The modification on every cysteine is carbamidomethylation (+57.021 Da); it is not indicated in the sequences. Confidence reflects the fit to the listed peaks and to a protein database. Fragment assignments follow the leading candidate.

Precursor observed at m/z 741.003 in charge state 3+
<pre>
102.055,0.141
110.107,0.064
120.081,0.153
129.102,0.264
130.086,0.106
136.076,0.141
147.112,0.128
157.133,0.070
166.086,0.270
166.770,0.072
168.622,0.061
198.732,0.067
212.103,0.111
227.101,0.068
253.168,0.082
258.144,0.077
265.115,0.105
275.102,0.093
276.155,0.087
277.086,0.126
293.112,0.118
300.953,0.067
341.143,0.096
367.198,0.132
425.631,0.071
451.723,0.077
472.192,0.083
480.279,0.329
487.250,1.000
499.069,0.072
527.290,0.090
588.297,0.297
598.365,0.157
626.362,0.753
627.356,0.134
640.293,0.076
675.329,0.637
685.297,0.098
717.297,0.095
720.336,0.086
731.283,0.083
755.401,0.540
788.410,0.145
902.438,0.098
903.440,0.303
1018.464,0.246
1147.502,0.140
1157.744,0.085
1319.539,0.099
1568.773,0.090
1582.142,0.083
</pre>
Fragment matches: {"102.06": "immonium E", "129.10": "y1-H2O", "130.09": "y1-NH3", "147.11": "y1", "212.10": "int. PN", "253.17": "b2-NH3", "258.14": "y2-H2O", "276.16": "y2", "277.09": "int. EM[+15.9949]", "341.14": "int. PNE", "451.72": "b8 2+", "487.25": "y4", "527.29": "b5", "588.30": "y5", "598.37": "a6", "626.36": "b6", "675.33": "y6", "717.30": "b13 2+", "755.40": "b7", "788.41": "y7", "902.44": "b8", "903.44": "y8", "1018.46": "y9", "1147.50": "y10"}
Sequence: LREAGVEM[+15.9949]GDEDDLSTPNEK
Estimated confidence: 0.99
Modifications: oxidation on M8
Explained intensity: 67%
Protein match: Aspartate--tRNA ligase, cytoplasmic (DARS1, P14868)
Location: 355-374
Observed mass: 2219.987 Da

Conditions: Taxonomy: Homo sapiens. Sample details: method: Q Exactive, LC-MS/MS. Spectra were acquired by HCD fragmentation.